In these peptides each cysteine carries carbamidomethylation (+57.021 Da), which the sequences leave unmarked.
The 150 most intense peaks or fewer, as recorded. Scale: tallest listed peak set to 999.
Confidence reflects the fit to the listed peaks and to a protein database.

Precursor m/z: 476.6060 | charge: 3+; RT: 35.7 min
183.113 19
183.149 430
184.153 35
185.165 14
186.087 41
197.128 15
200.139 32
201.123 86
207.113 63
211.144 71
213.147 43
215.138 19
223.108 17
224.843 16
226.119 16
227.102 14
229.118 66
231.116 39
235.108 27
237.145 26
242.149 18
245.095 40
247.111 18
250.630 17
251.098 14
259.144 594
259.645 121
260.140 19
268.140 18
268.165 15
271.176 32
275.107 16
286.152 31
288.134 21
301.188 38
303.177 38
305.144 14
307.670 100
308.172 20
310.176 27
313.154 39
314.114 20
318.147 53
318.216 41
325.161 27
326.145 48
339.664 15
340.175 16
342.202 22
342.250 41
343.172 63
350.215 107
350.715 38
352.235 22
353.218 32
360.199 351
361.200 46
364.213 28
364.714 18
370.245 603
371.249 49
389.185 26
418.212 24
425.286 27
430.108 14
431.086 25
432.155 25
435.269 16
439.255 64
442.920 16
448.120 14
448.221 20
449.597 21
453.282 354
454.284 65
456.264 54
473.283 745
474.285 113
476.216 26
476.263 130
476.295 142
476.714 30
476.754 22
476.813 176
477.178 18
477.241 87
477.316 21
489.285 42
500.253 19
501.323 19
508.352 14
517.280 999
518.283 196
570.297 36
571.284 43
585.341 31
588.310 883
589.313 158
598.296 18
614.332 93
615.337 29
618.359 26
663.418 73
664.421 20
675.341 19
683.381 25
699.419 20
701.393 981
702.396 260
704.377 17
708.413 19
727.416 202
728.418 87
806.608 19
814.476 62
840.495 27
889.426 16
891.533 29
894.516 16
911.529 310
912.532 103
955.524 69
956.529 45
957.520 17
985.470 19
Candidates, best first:
* KAAVM(ox)PLLDLGQR: 0.99
Elemental formula: C62H110N18O18S | Calculated monoisotopic mass: 1426.7966 Da | Explained intensity: 83% | Backbone bonds with an ion: 10 of 12 | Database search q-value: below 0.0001 | Source protein: Uncharacterized protein (CTHT_0052320, G0SDM6) | Protein's organism: Chaetomium thermophilum | Residues whose order the peaks leave open: K1-A2, Q12-R13
Fragment assignments:
y2	303.18
y3	360.20
y4	473.28
y4++	237.15
y5	588.31
y6	701.39
y7	814.48
y8	911.53
y8++	456.26
b2	200.14
b3	271.18
b4	370.25
b5	517.28
b5++	259.14
b6	614.33
b6++	307.67
b7	727.42
b7++	364.21
b8	840.50
b9	955.52
y2-NH3	286.15
y3-NH3	343.17
y5-H2O	570.30
y5-NH3	571.28
y6-H2O	683.38
b2-NH3	183.11
b4-H2O	352.24
b4-NH3	353.22
b5-CH4SO	453.28
b5-NH3	500.25
b5-NH3++	250.63
b7-CH4SO	663.42
b9-CH4SO	891.53
a4	342.25
a5	489.29
a7	699.42
internal PL-CO	183.15
internal GQ	186.09
internal LD-CO	201.12
internal PL	211.14
internal LD	229.12
internal AAV	242.15
internal M(ox)P	245.10
internal VM(ox)	247.11
internal AVM(ox)	318.15
internal LLD	342.20
internal AAVM(ox)	389.19
internal PLLD	439.26
internal PL-CO 13C	184.15
b5++ 13C	259.65
b6++ 13C	308.17
y3 13C	361.20
b7++ 13C	364.71
b4 13C	371.25
b5-CH4SO 13C	454.28
y4 13C	474.29
b5 13C	518.28
y5 13C	589.31
b6 13C	615.34
b7-CH4SO 13C	664.42
y6 13C	702.40
b7 13C	728.42
y8 13C	912.53
b9 13C	956.53

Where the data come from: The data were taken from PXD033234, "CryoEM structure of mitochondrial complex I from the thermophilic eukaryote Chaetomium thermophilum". The biological source of the sample is Thermochaetoides thermophila. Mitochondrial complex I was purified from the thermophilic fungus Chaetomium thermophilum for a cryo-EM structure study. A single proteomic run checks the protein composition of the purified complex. Sample conditions: material: purified mitochondrial complex I. The proteins were cleaved with trypsin. Spectra were acquired by HCD fragmentation; the instrument was Orbitrap Fusion Lumos.